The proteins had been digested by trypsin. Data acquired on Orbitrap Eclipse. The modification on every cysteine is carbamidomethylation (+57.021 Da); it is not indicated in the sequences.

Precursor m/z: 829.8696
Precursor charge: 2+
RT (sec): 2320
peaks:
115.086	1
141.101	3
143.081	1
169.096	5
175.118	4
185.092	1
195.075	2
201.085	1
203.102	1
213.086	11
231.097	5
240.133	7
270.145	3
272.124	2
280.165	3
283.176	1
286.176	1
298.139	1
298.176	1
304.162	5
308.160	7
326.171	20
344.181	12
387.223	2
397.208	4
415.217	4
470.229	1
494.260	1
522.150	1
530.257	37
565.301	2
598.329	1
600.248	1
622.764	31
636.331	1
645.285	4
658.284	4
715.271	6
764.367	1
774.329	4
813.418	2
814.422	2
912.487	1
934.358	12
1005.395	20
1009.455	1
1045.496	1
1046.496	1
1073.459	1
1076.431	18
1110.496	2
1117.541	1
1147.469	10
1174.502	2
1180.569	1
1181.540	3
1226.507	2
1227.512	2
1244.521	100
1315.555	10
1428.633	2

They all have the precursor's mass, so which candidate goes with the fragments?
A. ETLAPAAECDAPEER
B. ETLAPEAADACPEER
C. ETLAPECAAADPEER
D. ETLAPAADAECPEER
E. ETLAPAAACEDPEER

It is E, ETLAPAAACEDPEER. For the b and y ions, the match counts are 14 for A, 12 for B, 13 for C, 14 for D and 17 for E.

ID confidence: very strong, 99%
Matched peaks: internal AA-CO = 115.086; internal AP-CO = 141.101; internal AA = 143.081; internal AP = 169.096; y1 = 175.118; a2 = 203.102; b2-H2O = 213.086; b2 = 231.097; internal APA = 240.133; internal TLA = 286.176; y2 = 304.162; b3-H2O = 326.171; b3 = 344.181; a4 = 387.223; b4-H2O = 397.208; b4 = 415.217; b5-H2O = 494.260; y4 = 530.257; b6-H2O = 565.301; internal PAAACE = 600.248; y11++ = 622.764; b7-H2O = 636.331; y5 = 645.285; y12++ = 658.284; y6 = 774.329; y7 = 934.358; y8 = 1005.395; y9 = 1076.431; y10 = 1147.469; y11-H2O = 1226.507; y11-H2O iso1 = 1227.512; y11 = 1244.521; y12 = 1315.555; y13 = 1428.633